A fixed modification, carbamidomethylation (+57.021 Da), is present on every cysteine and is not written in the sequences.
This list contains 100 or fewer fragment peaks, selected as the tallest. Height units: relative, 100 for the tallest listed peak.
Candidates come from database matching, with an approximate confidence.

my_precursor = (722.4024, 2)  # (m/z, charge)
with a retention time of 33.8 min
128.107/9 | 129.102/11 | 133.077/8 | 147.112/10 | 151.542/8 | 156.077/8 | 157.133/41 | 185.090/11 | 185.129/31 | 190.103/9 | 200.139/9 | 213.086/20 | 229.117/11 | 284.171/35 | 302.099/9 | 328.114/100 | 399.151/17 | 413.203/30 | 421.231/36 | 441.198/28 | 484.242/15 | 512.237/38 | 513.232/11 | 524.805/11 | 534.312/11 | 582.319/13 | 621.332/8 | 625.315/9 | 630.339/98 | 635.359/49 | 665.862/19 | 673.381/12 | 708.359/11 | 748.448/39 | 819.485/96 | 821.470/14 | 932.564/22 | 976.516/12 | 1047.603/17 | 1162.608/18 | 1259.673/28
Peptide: IAPDDIAITLHHK
Reliability: 0.99
Elemental formula: C65H106N18O19; Error: +1.4 ppm; Bonds covered: 12 of 12; Cleavage: one end was not made by the enzyme
Peak assignments: {"147.112": "y1+ +K", "284.171": "y2+ +H", "421.231": "y3+ +H", "534.312": "y4+ +L", "635.359": "y5+ +T", "748.448": "y6+ +I", "819.485": "y7+ +A", "932.564": "y8+ +I", "1047.603": "y9+ +D", "1162.608": "y10+ +D", "1259.673": "y11+ +P", "630.339": "y11++", "665.862": "y12++ +A", "185.129": "b2+ +IA", "512.237": "b5+ +PDD", "625.315": "b6+ +I", "129.102": "y1-H2O+", "621.332": "y11-H2O++", "157.133": "a2+", "484.242": "a5+", "185.090": "int(PD-CO)", "213.086": "int(PD)", "229.117": "int(DI)", "328.114": "int(PDD)", "399.151": "int(APDD)", "441.198": "int(PDDI)"}

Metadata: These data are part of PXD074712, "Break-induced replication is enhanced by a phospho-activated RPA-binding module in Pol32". Species in the dataset: Escherichia coli and Saccharomyces cerevisiae. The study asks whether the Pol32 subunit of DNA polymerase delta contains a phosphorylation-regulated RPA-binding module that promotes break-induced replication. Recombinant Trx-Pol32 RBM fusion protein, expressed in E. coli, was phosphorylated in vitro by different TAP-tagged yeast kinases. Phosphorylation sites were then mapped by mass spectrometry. The sample: material: recombinant Trx-Pol32 RBM (aa 248-264) fusion protein expressed in E. coli; treatment: in vitro kinase reaction with TAP-tagged Rim11. Proteins were proteolysed with trypsin. The fragmentation method was HCD, and the measurements were made on Orbitrap Exploris 480.